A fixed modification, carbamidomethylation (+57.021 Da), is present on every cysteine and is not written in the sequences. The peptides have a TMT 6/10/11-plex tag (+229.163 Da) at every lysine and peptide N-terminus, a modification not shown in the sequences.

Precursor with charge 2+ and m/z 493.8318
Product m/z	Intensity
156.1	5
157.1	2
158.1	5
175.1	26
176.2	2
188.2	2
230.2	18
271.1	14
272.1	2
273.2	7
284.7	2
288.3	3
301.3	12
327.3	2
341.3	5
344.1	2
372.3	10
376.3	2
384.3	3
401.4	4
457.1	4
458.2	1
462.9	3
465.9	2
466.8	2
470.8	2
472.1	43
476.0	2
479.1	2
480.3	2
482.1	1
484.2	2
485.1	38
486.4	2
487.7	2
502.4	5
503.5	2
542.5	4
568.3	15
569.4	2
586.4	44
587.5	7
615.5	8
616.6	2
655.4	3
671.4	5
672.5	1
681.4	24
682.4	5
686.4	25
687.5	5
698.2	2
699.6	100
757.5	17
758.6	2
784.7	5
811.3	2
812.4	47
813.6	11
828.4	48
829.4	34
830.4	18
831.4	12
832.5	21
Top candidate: AALTIIR, 0.60; else AAITILR, 0.40
Mass alone cannot separate the I and L versions.
Marked peaks under the best match: y1 +R at 175.1; y2 +I at 288.3; y3 +I at 401.4; y4 +T at 502.4; y5 +L at 615.5; y6 +A at 686.4; b1 +A at 301.3; b2 +A at 372.3; b4 +LT at 586.4; b5 +I at 699.6; b6 +I at 812.4; y1-NH3 at 158.1; y2-NH3 at 271.1; y3-NH3 at 384.3; b4-H2O at 568.3; b5-H2O at 681.4; a1 at 273.2; a6 at 784.7; p-H2O^2 at 485.1; y4+i at 503.5; b4-H2O+i at 569.4; b4+i at 587.5; y5+i at 616.6; b5-H2O+i at 682.4; y6+i at 687.5

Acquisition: This one is from Homo sapiens. The sample: run type: fraction series; material: hiPSC-derived pancreatic endocrine cells and adult pancreatic islets (mixed in TMT pool); extract: basic pH reversed-phase peptide fraction. Digestion was done with trypsin. How were the spectra acquired? On Orbitrap Fusion, using CID. Fragment tolerance: 0.5 m/z.